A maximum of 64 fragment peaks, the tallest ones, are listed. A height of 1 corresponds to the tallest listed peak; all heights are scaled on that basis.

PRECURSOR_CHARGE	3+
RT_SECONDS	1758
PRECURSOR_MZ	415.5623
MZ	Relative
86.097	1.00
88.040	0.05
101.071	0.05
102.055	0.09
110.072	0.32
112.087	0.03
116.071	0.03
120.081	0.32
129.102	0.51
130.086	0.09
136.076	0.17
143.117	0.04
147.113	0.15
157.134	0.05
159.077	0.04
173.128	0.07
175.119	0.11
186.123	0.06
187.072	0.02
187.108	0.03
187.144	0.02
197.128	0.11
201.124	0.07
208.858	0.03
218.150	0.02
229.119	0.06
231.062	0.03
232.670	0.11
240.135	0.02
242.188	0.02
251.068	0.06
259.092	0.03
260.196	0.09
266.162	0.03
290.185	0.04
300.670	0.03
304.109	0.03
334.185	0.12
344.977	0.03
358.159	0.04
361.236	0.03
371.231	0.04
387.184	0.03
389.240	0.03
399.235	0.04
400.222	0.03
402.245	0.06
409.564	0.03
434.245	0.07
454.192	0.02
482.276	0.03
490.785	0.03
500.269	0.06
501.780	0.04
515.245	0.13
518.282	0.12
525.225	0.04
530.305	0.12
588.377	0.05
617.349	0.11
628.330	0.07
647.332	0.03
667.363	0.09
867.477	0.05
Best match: Q(deam)LDDALEKLAK
Posterior probability: 45%
Could also be: QLDDALEKLAK as its M+1 isotope (10%); KLFNSHEELK (10%)
Peak annotations for the leading candidate:
ion	m/z
Imm-L/I	86.097
Imm-D	88.040
a1+	102.055
y1-H2O+	129.102
y1-NH3+	130.086
y1+	147.113
y2-NH3+	201.124
y2+	218.150
b3+	358.159
internal LEK	371.231
parent-H2O+++	409.564
y9++	501.780
y5+	588.377

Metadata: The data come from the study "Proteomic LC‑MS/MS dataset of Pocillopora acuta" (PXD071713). Source organism: Pocillopora acuta. Sample conditions: material: whole larvae (pool of 10); time: planula larva. The proteins underwent trypsin digestion. Precursors were fragmented using HCD; instrument: Q Exactive HF.